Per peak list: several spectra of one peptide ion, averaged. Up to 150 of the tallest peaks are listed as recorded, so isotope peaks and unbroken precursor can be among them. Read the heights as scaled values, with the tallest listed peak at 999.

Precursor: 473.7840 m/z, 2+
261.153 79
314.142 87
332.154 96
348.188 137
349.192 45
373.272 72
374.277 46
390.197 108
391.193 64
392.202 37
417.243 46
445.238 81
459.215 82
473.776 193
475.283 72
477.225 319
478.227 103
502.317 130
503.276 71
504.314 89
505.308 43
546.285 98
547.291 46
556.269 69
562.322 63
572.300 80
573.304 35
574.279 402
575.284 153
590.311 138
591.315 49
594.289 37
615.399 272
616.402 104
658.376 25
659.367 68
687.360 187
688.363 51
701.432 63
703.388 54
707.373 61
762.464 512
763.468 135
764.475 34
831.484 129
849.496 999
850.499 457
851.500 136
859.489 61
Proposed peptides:
#1 PSFLEILK	secure
Chemical formula: C46H75N9O12
Bonds covered: 6 of 7
Annotation: 261.153 [internal FL], 314.142 [b3-H2O], 332.154 [b3], 348.188 [internal SFL], 349.192 [internal SFL isotope], 373.272 [y3], 390.197 [internal FLE], 417.243 [a4], 445.238 [b4], 473.776 [precursor 2+], 477.225 [internal SFLE], 478.227 [internal SFLE isotope], 502.317 [y4], 503.276 [internal FLEI], 546.285 [a5], 547.291 [a5 isotope], 556.269 [b5-H2O], 574.279 [b5], 575.284 [b5 isotope], 615.399 [y5], 616.402 [y5 isotope], 659.367 [a6], 687.360 [b6], 688.363 [b6 isotope], 762.464 [y6], 763.468 [y6 isotope], 764.475 [y6 2nd isotope], 831.484 [y7-H2O], 849.496 [y7], 850.499 [y7 isotope], 851.500 [y7 2nd isotope]

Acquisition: Taxonomy: Zea mays. Frag. method: CID.